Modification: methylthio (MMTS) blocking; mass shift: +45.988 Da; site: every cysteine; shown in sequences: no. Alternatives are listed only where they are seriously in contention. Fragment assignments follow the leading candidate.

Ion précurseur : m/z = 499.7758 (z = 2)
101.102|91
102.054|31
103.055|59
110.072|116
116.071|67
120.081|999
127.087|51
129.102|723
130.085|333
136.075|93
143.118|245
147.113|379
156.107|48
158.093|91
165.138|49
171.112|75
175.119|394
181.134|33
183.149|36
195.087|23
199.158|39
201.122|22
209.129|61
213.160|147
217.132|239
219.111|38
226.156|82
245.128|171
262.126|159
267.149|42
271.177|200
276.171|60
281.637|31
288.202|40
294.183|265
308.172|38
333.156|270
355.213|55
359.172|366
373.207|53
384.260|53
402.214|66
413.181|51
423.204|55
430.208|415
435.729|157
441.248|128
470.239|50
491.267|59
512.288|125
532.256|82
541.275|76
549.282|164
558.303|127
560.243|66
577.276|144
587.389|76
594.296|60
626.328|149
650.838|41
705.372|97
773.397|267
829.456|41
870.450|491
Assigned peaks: {"147.113": "y1 +K", "294.183": "y2 +F", "441.248": "y3 +F", "512.288": "y4 +A", "626.328": "y5 +N", "773.397": "y6 +F", "870.450": "y7 +P", "435.729": "y7(2+)", "226.156": "b2 +KP", "558.303": "b5 +FNA", "705.372": "b6 +F", "129.102": "y1-H2O", "130.085": "y1-NH3", "276.171": "y2-H2O", "209.129": "b2-NH3", "355.213": "b3-H2O", "470.239": "b4-NH3", "541.275": "b5-NH3", "491.267": "precursor-NH3(2+)", "217.132": "internal PF-CO", "219.111": "internal AF", "245.128": "internal PF", "333.156": "internal FNA", "359.172": "internal PFN", "430.208": "internal PFNA", "577.276": "internal PFNAF", "120.081": "immonium F"}
Possible peptides:
#1 KPFNAFFK, 99%
Backbone bonds with an ion: 7 of 7 | Observed mass: 997.537 Da

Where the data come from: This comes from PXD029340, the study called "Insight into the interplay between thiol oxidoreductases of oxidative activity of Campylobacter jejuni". Species: Campylobacter jejuni subsp. jejuni 81116. Experimental condition: strain: 81116; genome: CP000814; material: cells; extract: periplasmic proteins (osmotic shock, TCA precipitation); medium: BHI with 5% fetal bovine serum; time: 16-18 h; setting: microaerobic, 37 °C. The proteins underwent trypsin digestion. Run on Q Exactive.